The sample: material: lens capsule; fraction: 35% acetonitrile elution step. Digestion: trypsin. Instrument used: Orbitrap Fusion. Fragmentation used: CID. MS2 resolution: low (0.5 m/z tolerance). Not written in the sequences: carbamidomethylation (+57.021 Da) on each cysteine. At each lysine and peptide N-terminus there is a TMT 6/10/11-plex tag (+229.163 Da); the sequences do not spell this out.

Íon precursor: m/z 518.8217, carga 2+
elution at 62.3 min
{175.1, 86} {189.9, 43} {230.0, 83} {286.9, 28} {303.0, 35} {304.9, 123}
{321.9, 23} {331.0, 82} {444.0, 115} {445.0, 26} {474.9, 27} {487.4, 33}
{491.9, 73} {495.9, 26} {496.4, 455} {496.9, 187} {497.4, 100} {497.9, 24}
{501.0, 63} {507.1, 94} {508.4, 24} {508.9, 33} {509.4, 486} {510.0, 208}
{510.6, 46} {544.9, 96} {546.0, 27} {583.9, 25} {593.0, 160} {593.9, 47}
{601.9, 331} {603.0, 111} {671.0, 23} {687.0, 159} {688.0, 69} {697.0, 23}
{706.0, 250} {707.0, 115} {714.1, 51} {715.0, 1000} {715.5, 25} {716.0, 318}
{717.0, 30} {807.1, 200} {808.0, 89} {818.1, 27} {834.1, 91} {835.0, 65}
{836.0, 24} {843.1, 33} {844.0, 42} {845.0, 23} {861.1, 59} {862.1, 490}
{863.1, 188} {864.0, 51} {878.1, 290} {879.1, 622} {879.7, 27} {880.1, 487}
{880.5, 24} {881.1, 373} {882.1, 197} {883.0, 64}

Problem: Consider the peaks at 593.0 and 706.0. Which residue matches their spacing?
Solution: The spacing of 113.0 matches leucine or isoleucine (L/I), whose residue mass is 113.1.

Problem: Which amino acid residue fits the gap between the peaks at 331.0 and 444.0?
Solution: The observed gap, 113.0, agrees with the residue mass of leucine or isoleucine (L/I), 113.1.

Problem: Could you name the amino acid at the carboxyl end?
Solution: The residue is arginine (R).

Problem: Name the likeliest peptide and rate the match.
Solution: TLTGLFR (prob. 95%)

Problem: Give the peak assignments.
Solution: 321.9: y2 | 491.9: y4 | 593.0: y5 | 706.0: y6 | 331.0: b1 | 444.0: b2 | 544.9: b3 | 601.9: b4 | 715.0: b5 | 862.1: b6 | 304.9: y2-NH3 | 474.9: y4-NH3 | 583.9: b4-H2O | 697.0: b5-H2O | 844.0: b6-H2O | 303.0: a1 | 509.4: parent-H2O++ | 445.0: b2 isotope | 546.0: b3 isotope | 593.9: y5 isotope | 603.0: b4 isotope | 707.0: y6 isotope | 845.0: b6-H2O isotope | 863.1: b6 isotope

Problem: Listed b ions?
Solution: b1, b2, b3, b4, b5 and b6.

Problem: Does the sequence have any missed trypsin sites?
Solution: Missed sites: 0.